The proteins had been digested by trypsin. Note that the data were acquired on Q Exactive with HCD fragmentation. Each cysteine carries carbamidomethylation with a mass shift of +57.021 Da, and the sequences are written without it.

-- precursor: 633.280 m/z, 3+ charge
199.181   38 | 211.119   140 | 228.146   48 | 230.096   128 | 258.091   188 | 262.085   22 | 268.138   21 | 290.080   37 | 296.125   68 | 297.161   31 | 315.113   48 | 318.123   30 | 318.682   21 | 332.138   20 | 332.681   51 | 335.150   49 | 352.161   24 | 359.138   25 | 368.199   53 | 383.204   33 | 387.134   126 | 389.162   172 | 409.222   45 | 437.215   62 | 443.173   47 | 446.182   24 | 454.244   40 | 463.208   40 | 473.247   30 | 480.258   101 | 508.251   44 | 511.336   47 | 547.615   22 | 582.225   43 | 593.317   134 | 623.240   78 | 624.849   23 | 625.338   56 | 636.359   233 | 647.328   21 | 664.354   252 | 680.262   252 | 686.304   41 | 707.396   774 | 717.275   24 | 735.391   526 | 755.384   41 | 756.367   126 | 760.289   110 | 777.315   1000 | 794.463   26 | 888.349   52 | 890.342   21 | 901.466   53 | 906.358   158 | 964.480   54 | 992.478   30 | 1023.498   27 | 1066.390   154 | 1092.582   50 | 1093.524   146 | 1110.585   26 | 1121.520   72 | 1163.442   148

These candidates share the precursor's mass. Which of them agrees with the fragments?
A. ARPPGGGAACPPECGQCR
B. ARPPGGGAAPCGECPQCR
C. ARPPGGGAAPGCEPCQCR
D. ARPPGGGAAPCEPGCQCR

D, namely ARPPGGGAAPCEPGCQCR.

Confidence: 99%
What each peak is:
777.32  y6
707.40  a9
735.39  b9
680.26  y5
664.35  b8
636.36  a8
258.09  int. PC
389.16  y6++
906.36  y7
1066.39  y8
1163.44  y9
1093.52  a12
211.12  b2-NH3
593.32  b7
230.10  int. PC-CO
387.13  int. PCE
760.29  y6-NH3
623.24  y4
1121.52  b12
437.22  int. PPGGGA
964.48  a11
368.20  b9++
888.35  y7-H2O
332.68  b8++
335.15  y2
315.11  int. PGC
228.15  b2
443.17  int. PGCQ
582.23  y9++
463.21  y3
290.08  int. CE
297.16  b7++
318.12  y2-NH3
992.48  b11
446.18  y3-NH3
262.09  int. CE-CO
647.33  b8-NH3